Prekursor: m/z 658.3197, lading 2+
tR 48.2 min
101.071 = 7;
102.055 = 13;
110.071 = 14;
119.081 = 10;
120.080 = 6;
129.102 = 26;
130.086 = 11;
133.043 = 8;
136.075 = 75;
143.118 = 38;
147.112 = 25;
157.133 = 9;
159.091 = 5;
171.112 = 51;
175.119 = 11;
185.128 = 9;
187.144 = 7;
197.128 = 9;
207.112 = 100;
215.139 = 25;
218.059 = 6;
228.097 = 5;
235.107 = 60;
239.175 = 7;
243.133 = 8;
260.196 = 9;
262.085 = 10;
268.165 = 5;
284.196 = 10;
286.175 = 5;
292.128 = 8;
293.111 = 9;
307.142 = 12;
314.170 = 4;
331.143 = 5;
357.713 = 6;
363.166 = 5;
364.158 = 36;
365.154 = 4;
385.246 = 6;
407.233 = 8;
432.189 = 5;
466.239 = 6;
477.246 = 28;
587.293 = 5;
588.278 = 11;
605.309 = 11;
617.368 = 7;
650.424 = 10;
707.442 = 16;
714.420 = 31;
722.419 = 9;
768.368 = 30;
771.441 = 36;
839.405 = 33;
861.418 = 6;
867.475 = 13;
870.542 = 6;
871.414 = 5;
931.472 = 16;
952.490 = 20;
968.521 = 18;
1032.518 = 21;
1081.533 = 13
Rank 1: AYELAYQLGC(cam)K 99%
Modified residues: carbamidomethylation on C10 | Chemical formula: C59H90N14O18S | Matched intensity: 58% | Stretches of unproven order: A1-Y2, L4-A5
Fragment matches: 101.071 = imm(Q), 102.055 = imm(E), 129.102 = y1-H2O+, 130.086 = y1-NH3+, 133.043 = imm(C(cam)), 136.075 = imm(Y), 147.112 = y1+, 157.133 = internal LA-CO, 185.128 = internal LA, 207.112 = a2+, 215.139 = internal EL-CO, 218.059 = internal GC(cam), 235.107 = b2+, 243.133 = internal EL, 292.128 = internal YQ, 293.111 = internal YE, 307.142 = y2+, 314.170 = internal ELA, 331.143 = internal LGC(cam), 363.166 = internal AYQ, 364.158 = b3+, 477.246 = y4+, 588.278 = y5-NH3+, 605.309 = y5+, 768.368 = y6+, 839.405 = b7+, 952.490 = b8+, 1081.533 = y9+
Likely interfering peptide: VAITC(cam)GPPIM(ox)IK [z=2] - 171.112 = b2+, 260.196 = y2+, 284.196 = b3+, 385.246 = b4+, 407.233 = y3+, 617.368 = y5+, 714.420 = y6+, 771.441 = y7+, 931.472 = y8+, 1032.518 = y9+

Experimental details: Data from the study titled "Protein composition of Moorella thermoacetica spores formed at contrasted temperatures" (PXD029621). Species sampled: Moorella thermoacetica ATCC 39073. Experimental condition: strain: ATCC 39073; material: spores; treatment: sporulation at 55 °C; medium: meat liver agar; extract: total spore protein extract. The peptides result from digestion with trypsin. Tandem mass spectra were obtained on Exactive Plus by means of HCD fragmentation.